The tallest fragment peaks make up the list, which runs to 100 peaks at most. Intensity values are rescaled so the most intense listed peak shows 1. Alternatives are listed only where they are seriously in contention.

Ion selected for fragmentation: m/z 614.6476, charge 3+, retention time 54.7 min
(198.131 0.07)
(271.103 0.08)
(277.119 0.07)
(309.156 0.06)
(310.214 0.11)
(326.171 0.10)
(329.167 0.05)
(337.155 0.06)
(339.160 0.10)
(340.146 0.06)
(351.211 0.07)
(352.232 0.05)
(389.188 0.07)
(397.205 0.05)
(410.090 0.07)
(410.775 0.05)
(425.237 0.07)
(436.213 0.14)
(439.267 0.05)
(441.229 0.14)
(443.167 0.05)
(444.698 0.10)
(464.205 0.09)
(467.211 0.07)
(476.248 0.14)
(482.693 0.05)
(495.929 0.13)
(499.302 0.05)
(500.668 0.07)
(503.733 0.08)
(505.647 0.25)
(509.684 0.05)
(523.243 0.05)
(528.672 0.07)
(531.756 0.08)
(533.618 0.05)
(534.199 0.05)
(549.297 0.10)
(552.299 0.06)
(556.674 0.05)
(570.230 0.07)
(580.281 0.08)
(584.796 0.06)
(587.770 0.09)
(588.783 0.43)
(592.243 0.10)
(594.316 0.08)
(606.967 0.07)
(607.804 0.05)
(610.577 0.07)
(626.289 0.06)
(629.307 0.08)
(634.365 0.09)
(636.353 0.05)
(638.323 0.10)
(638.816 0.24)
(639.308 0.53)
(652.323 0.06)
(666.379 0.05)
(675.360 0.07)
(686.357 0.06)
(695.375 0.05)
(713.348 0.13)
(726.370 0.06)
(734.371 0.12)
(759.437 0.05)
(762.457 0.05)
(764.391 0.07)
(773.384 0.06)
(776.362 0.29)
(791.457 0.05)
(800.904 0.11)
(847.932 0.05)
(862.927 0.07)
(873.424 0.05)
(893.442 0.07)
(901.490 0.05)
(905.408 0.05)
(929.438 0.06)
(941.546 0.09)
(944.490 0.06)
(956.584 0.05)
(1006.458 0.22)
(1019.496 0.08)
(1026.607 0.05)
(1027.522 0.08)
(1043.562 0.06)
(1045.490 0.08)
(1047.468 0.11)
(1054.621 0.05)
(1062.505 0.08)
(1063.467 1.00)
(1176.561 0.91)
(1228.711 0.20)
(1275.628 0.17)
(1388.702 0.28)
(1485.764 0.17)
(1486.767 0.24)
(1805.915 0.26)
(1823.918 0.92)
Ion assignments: 476.248 y4; 639.308 y5; 776.362 y6; 905.408 y7; 1006.458 y8; 503.733 y8^2+; 1063.467 y9; 1176.561 y10; 588.783 y10^2+; 1275.628 y11; 638.323 y11^2+; 1388.702 y12; 1485.764 y13; 495.929 y13^3+; 800.904 y14^2+; 666.379 b6; 444.698 y7-17^2+; 523.243 y9-18^2+; 580.281 y10-17^2+; 629.307 y11-18^2+; 686.357 y12-17^2+; 734.371 y13-18^2+; 339.160 b3-18; 340.146 b3-17; 436.213 b4-18; 549.297 b5-18; 310.214 internal PLV; 326.171 internal LDP; 425.237 internal DPLV; 1486.767 y13 isotope
Ranked matches:
- QLDPLVIGTEHYETAR (prob. 99%)
Modifications: none; Calculated mass: 1840.9319 Da; Precursor mass error: -5.9 ppm; Intensity explained: 50%; Observed mass: 1840.921 Da

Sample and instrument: The digesting enzyme was trypsin. Analysis was carried out on timsTOF Pro.